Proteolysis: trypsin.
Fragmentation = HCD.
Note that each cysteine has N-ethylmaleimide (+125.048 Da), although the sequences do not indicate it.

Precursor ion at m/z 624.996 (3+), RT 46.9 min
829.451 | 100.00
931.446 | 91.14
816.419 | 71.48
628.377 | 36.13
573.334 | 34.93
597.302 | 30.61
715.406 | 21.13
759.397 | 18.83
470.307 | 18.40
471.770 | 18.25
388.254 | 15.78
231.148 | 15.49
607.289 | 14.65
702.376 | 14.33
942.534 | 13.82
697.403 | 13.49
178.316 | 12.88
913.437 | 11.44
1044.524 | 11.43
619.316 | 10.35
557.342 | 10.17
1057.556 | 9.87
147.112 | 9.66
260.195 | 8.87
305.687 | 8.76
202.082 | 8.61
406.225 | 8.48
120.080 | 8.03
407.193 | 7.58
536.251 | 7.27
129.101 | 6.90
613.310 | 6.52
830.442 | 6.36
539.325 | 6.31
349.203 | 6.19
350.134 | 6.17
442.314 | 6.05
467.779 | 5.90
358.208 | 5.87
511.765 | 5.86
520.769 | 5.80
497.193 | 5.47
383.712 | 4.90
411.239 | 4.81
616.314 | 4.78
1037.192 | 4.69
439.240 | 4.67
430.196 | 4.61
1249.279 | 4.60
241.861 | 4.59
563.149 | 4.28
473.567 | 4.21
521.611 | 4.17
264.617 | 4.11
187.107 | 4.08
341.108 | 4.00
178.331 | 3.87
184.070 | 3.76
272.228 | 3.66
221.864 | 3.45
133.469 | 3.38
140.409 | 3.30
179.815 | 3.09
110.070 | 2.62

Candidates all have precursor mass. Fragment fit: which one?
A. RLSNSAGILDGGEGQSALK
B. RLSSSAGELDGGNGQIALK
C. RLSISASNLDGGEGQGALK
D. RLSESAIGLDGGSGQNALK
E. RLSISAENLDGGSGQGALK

Option C. b and y ions that find a matching peak: 2 for A, 2 for B, 18 for C, 3 for D and 7 for E.

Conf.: very high
Peak identities: 147.112 y1 +K | 260.195 y2 +L | 388.254 y4 +GA | 573.334 y6 +GQ | 702.376 y7 +E | 759.397 y8 +G | 816.419 y9 +G | 931.446 y10 +D | 1044.524 y11 +L | 470.307 b4 | 557.342 b5 +S | 628.377 b6 +A | 715.406 b7 +S | 358.208 b7^2 | 829.451 b8 +N | 942.534 b9 +L | 471.770 b9^2 | 1057.556 b10 +D | 129.101 y1-H2O | 913.437 y10-H2O | 539.325 b5-H2O | 305.687 b6-H2O^2 | 697.403 b7-H2O | 349.203 b7-H2O^2 | 406.225 b8-H2O^2 | 520.769 b10-NH3^2 | 442.314 a4 | 619.316 parent-NH3^3 | 184.070 internal SN-H2O | 202.082 internal SN